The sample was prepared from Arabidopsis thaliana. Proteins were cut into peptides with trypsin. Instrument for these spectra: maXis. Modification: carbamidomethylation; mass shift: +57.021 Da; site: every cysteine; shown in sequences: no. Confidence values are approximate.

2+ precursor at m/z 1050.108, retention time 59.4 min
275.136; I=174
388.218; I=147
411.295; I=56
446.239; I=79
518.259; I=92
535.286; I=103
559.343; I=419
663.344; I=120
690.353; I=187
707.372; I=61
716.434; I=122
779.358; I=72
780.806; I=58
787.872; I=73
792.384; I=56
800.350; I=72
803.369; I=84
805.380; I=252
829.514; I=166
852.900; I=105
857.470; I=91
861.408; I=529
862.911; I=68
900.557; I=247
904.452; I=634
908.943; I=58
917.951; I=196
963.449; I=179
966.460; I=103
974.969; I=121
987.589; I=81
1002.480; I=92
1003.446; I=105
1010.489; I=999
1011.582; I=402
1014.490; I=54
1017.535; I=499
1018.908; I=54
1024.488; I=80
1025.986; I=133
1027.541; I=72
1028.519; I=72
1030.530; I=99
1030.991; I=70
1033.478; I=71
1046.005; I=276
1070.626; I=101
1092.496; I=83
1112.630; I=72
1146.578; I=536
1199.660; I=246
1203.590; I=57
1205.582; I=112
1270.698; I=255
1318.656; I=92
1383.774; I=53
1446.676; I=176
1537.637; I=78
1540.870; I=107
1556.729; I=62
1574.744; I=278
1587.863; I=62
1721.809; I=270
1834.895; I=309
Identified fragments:
ion	m/z
y(5)	559.34
y(9)	1011.58
y(10) +T	1112.63
y(11) +S	1199.66
y(12) +A	1270.70
y(13) +I	1383.77
y(15) +GF	1587.86
b(4)	411.30
b(7) +TGF	716.43
b(8) +I	829.51
b(9) +A	900.56
b(10) +S	987.59
b(15)	1540.87
b(11)-H2O	1070.63
Assignment: IIIATGFIASTPQNIPTTLK
Confidence in the match: 0.90
Calculated monoisotopic mass: 2098.2038 Da
Bond coverage: 8 of 19
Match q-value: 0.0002
Neutral mass: 2098.201 Da